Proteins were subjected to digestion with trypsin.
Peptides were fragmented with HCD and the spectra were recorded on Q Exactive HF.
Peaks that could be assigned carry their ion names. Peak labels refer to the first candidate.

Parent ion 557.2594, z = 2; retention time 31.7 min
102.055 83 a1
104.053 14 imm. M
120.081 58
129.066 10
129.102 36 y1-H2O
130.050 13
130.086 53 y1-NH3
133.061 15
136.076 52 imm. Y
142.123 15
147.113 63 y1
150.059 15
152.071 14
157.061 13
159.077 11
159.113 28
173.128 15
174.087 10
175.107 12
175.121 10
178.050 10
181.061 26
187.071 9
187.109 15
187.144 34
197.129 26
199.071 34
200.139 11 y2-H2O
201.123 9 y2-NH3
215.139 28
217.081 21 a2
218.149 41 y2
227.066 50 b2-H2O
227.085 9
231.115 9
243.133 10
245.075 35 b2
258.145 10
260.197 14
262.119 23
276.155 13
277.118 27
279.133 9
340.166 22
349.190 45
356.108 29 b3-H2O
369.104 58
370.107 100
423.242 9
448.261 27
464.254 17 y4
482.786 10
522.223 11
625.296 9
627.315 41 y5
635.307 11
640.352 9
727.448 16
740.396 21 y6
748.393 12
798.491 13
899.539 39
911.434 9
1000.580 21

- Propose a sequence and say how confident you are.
  EDELYVM(ox)AK (99%)

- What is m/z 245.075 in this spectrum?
  The peak at m/z 245.075 comes from b2, that is, the first 2 residues (ED), charge 1+.

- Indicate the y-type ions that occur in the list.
  y1, y2, y4, y5 and y6.

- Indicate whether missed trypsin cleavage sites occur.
  No missed sites.

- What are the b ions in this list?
  b2.